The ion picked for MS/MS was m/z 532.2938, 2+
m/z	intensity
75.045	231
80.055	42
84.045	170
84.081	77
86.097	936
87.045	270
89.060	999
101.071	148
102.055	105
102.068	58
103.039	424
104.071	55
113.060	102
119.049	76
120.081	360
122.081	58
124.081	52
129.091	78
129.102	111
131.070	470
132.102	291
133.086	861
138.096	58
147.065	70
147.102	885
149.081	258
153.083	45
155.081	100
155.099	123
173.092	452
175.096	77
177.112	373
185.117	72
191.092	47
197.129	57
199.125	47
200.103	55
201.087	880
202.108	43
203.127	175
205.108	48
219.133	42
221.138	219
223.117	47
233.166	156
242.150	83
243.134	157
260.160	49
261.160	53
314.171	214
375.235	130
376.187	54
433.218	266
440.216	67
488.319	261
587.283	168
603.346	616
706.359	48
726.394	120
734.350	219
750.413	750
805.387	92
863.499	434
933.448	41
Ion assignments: 132.102: y1, 375.235: y3, 488.319: y4, 603.346: y5, 750.413: y6, 863.499: y7, 201.087: b2, 314.171: b3, 173.092: a2, 376.187: internal LFD, 84.045: E-H2O immonium, 86.097: L/I immonium, 102.055: E immonium, 120.081: F immonium
Proposed sequence: AELFDLSRL (very strong, 99%)
Modified residues: none
Explained intensity: 40%
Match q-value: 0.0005
Taxon: Homo sapiens
Precursor neutral mass: 1062.573 Da
Order not fixed by the main ion series: A1-E2, S7-R8

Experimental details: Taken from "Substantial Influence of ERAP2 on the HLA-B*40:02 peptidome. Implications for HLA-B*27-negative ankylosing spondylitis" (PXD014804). The sample is from Homo sapiens. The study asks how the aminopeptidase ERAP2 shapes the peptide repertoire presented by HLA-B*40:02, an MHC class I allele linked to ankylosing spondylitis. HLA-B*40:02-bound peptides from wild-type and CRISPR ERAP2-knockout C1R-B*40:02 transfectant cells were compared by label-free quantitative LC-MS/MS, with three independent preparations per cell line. Recorded for this sample: strain: HMy2.C1R transfected with HLA-B*40:02; material: B lymphoblastoid cells; extract: HLA class I-bound peptides (W6/32 immunoaffinity, acid elution). Was there a digestion step? No, the peptides were measured without protease treatment. The fragmentation method was HCD, and the measurements were made on Q Exactive.